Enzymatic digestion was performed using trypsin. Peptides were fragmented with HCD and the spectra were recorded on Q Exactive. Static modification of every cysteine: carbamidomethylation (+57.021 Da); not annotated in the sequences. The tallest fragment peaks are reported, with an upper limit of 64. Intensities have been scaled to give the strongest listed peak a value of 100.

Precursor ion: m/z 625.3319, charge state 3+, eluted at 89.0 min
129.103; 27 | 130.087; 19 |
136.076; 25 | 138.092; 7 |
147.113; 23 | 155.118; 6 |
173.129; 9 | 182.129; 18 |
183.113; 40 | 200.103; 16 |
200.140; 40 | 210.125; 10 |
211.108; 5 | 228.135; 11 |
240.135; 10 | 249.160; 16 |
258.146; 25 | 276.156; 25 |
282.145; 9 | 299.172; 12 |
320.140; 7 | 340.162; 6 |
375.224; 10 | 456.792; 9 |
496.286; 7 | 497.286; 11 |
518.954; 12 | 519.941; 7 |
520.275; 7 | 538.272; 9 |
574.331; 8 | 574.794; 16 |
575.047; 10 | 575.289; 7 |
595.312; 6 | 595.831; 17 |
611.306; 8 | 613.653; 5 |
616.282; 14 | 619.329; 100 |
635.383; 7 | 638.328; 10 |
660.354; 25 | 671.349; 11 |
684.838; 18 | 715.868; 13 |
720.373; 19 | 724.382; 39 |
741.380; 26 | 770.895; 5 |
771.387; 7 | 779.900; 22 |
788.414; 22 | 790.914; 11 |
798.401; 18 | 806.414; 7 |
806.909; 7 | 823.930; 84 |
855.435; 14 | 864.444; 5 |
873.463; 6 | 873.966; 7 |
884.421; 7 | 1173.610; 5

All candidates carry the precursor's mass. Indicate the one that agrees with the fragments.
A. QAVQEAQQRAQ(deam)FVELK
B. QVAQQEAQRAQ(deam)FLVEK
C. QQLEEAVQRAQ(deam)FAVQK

B, sequence QVAQQEAQRAQ(deam)FLVEK. Matches (b and y ions) = 10 for A, 15 for B and 5 for C.

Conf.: 0.85
Also possible: QVAQQEAQ(deam)RAQFLVEK, probability 0.10
Peaks accounted for (first sequence):
- 129.103: y1-H2O
- 130.087: y1-NH3
- 147.113: y1
- 200.103: int(AQ)
- 200.140: a2
- 210.125: b2-H2O
- 211.108: b2-NH3
- 228.135: b2
- 258.146: y2-H2O
- 276.156: y2
- 282.145: b3-NH3
- 299.172: b3
- 375.224: y3
- 496.286: y8++
- 520.275: b9++
- 595.831: y10++
- 611.306: b11-H2O++
- 619.329: prec-H2O+++
- 635.383: y5
- 660.354: y11++
- 684.838: b12-H2O++
- 715.868: y12-NH3++
- 724.382: y12++
- 741.380: b13-H2O++
- 779.900: y13-NH3++
- 788.414: y13++
- 790.914: b14-H2O++
- 823.930: y14++
- 855.435: b15-H2O++
- 864.444: b15++
- 873.463: y15++
- 873.966: y15++ isotope